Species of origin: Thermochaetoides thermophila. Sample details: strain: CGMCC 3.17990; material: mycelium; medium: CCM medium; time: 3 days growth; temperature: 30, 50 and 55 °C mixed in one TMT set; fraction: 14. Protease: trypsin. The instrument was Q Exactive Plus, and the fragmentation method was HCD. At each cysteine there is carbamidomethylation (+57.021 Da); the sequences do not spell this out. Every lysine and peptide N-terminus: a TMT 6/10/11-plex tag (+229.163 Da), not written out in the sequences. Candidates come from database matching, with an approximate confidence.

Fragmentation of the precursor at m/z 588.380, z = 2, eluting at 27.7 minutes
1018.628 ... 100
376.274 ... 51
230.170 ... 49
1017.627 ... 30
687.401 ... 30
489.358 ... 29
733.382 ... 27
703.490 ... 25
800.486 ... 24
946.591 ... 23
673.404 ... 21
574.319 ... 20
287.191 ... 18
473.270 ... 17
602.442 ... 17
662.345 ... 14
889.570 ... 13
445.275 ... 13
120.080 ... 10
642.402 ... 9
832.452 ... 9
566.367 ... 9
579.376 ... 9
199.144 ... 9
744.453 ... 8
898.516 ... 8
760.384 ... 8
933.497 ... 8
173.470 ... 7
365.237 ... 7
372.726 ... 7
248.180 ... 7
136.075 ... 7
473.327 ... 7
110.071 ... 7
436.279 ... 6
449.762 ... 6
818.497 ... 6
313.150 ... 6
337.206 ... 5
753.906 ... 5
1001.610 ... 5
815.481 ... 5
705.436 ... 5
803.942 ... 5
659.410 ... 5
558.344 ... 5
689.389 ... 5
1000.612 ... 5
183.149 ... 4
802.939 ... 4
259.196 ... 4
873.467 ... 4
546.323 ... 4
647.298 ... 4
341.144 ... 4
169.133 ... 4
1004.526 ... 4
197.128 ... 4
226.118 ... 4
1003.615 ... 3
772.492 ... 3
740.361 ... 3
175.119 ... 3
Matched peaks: 376.274 [y1] | 489.358 [y2] | 889.570 [y6] | 287.191 [b1] | 687.401 [b5] | 800.486 [b6] | 259.196 [a1] | 659.410 [a5] | 772.492 [a6] | 579.376 [p-H2O++] | 120.080 [imm(F)] | 230.170 [cleaved tag]
Assignment: GVFGPLK
Estimated confidence: 60%
Also possible: another sequence or form (prob. 40%)
Precursor neutral mass: 1174.745 Da